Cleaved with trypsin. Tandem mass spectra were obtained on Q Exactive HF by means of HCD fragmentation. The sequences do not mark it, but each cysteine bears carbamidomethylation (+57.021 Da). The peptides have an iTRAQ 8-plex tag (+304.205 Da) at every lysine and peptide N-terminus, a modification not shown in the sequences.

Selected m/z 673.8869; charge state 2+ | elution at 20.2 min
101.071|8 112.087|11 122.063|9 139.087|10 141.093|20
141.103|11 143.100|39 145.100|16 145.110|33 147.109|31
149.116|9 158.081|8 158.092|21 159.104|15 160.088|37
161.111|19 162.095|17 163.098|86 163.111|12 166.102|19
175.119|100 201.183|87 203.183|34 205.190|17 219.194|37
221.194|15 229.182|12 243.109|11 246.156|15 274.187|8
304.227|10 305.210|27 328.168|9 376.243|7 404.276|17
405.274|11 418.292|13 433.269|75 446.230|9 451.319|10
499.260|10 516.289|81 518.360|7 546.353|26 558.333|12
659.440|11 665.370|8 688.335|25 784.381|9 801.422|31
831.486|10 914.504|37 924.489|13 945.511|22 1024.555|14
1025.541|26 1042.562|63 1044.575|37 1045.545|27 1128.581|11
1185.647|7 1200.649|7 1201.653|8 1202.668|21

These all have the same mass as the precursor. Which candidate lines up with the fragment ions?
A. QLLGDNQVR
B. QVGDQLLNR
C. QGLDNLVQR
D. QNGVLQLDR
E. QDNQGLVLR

QLLGDNQVR, listed as A. b and y ions with a match: 10 for A, 3 for B, 3 for C, 3 for D and 3 for E.

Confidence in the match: 99%
Ions assigned: immonium Q (101.07), immonium R-NH3 (112.09), y1-NH3 (158.09), y1 (175.12), y2 (274.19), a1 (405.27), b1 (433.27), y4-NH3 (499.26), y4 (516.29), a2 (518.36), b2 (546.35), b3 (659.44), p-NH3++ (665.37), y6 (688.34), y7 (801.42), b5 (831.49), y8 (914.50)